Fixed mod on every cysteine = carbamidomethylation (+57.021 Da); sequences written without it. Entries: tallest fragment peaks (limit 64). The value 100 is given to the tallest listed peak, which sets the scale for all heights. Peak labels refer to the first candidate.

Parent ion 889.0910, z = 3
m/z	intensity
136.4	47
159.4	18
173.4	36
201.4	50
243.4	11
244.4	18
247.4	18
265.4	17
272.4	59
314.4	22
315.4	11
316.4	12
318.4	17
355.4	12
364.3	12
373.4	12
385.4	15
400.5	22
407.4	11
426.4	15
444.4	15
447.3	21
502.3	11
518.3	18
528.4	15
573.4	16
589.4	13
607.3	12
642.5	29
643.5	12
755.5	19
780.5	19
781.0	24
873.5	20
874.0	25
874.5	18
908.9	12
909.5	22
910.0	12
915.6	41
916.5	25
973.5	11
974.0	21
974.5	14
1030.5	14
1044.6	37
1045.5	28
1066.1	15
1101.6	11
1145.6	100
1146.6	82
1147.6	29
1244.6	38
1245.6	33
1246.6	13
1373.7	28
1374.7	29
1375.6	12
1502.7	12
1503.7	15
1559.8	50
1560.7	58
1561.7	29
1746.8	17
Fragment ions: y2 = 272.4, y3 = 400.5, y4 = 528.4, y5 = 642.5, y6 = 755.5, y7 = 915.6, y8 = 1044.6, y9 = 1145.6, y10 = 1244.6, y11 = 1373.7, y13 = 1559.8, y13++ = 780.5, y14++ = 873.5, y15++ = 908.9, y16++ = 973.5, b3 = 364.3, b6 = 607.3, b4-H2O = 447.3, b5-H2O = 518.3, b6-H2O = 589.4, y9++ or b11-H2O++ = 573.4, y12 or b14-H2O = 1502.7, y5 isotope = 643.5, y7 isotope = 916.5, y8 isotope = 1045.5, y9 isotope = 1146.6, y10 isotope = 1245.6, y11 isotope = 1374.7, y13 isotope = 1560.7
Best candidate: AEYTAAIEAWGEEVTECLNQKPR (confidence 99%)
Chemical formula: C115H177N31O40S; Precursor mass error: +0.8 ppm; Bond coverage: 16 of 22; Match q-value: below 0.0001; Species: Trichodesmium erythraeum; Order not shown by the fragments: A1-Y3, T4-A6, G11-E12, P22-R23

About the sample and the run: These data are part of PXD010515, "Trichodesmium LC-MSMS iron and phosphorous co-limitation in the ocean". Sample organism: Trichodesmium erythraeum IMS101. Sample details: strain: IMS101. The enzyme used for digestion was trypsin. Data were collected on Orbitrap Fusion. Fragment tolerance: 0.5 m/z.